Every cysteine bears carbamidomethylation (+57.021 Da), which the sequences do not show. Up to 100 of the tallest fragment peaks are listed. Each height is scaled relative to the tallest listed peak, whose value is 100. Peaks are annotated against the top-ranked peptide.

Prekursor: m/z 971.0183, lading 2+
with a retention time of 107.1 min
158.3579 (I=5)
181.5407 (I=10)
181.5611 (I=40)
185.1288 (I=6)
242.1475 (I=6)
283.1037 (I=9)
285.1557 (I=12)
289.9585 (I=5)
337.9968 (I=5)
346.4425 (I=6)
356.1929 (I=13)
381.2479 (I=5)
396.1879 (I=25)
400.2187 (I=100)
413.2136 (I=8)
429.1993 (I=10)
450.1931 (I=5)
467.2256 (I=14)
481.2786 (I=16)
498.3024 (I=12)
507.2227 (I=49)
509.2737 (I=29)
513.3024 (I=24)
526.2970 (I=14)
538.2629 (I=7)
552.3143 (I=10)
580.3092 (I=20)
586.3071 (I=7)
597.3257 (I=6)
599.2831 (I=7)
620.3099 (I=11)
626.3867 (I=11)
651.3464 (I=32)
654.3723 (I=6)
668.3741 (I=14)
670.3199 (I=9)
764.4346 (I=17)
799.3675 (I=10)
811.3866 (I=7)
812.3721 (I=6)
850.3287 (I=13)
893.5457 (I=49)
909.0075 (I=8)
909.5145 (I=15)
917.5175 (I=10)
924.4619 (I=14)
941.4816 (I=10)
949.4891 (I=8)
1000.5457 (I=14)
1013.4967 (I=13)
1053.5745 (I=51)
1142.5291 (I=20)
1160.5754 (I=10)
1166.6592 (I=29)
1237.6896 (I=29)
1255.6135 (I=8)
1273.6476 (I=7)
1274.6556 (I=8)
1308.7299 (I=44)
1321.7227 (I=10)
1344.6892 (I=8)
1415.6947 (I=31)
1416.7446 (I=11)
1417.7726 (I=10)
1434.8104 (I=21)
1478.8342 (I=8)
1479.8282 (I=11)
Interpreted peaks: no ion series assigned
Top hit: unknown
Precursor neutral mass: 1940.022 Da

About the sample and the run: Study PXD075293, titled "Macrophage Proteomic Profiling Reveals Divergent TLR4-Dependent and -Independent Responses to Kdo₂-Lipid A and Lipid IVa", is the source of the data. The sample comes from Mus musculus. Recorded for this sample: strain: immortalized bone-marrow-derived macrophages (iBMDM); material: cells; genotype: wild type; treatment: Pam3CSK4 priming then transfected Kdo2-lipid A (double stimulation); time: 6 h priming then 24 h transfection. The digestion used trypsin. Instrument used: LTQ Orbitrap Elite. Fragmentation used: HCD.